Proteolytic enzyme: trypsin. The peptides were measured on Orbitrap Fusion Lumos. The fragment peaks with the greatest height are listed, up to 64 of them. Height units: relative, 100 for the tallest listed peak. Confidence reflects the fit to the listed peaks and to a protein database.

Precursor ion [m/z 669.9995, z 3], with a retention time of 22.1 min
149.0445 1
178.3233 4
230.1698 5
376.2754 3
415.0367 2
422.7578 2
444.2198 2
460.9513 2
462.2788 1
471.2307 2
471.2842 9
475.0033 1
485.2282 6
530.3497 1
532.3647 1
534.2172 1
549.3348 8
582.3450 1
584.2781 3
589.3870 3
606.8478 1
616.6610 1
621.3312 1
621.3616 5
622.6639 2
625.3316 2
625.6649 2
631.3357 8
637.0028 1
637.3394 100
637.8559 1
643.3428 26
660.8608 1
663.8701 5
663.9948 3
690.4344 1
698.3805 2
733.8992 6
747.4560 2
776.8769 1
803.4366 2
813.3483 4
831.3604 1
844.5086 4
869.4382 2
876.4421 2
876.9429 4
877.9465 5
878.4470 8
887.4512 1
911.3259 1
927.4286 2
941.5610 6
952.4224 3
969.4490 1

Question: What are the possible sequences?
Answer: {"[Acetyl]-SGTRAS[Phospho]NDRPPGTGGVK[TMT6plex]": "99%"}

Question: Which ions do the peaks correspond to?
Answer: 637.3394 is prec-H3PO4^3+, 471.2842 is y8^2+, 549.3348 is y9^2+, 941.5610 is y8, 485.2282 is b9-H3PO4^2+, 733.8992 is y13-H3PO4^2+, 230.1698 is intact tag, 663.8701 is y11^2+, 813.3483 is b8-H3PO4, 844.5086 is y7, 376.2754 is y1, 589.3870 is y4, 663.9948 is prec-H2O^3+, 584.2781 is b6-H3PO4, 698.3805 is y12-H3PO4^2+, 444.2198 is b4, 747.4560 is y6, 422.7578 is y7^2+, 534.2172 is b9^2+, 606.8478 is y10^2+, 532.3647 is y3, 462.2788 is y8-H2O^2+, 911.3259 is b8, 690.4344 is y5, 969.4490 is b9-H3PO4

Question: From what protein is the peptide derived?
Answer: Adenylosuccinate synthetase isozyme 1 (Adss1, P28650), residues 2 to 18.